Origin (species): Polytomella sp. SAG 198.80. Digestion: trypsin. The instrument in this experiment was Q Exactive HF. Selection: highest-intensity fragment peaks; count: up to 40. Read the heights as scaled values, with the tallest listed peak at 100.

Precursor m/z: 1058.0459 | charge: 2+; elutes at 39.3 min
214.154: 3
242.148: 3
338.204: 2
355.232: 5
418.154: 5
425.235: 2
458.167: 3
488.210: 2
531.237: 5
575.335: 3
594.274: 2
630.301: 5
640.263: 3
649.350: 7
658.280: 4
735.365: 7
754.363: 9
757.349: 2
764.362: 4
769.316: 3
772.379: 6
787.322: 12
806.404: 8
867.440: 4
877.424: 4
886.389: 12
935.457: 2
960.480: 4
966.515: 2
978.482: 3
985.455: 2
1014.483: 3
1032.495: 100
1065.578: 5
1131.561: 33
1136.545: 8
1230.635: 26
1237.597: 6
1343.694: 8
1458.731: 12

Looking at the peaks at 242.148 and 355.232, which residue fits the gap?
Peak-to-peak difference 113.084; matches leucine or isoleucine (L/I), residue mass 113.084.

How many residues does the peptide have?
19 amino acid residues.

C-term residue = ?
Lysine, written K.

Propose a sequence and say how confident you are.
QLISSQDIVVPEAC[+57.0215]SIEVK, probability 99%

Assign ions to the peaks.
575.335: y5; 735.365: y6; 806.404: y7; 1032.495: y9; 1131.561: y10; 1230.635: y11; 1458.731: y13; 242.148: b2; 355.232: b3; 772.379: b7; 1014.483: y9-H2O; 338.204: b3-NH3; 425.235: b4-NH3; 754.363: b7-H2O; 966.515: b9-H2O; 1065.578: b10-H2O; 214.154: a2; 418.154: int(SSQD); 458.167: int(PEAC[+57.0215]); 658.280: int(PEAC[+57.0215]SI)

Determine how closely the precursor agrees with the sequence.
Compared with the calculated m/z (1058.0537), the error amounts to -7.4 ppm.

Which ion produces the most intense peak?
The peak at m/z 1032.495 comes from y9, that is, the last 9 residues (PEACSIEVK), charge 1+.

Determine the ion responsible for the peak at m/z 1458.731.
m/z: 1458.731 | Ion: y13 | Description: the last 13 residues (DIVVPEACSIEVK), charge 1+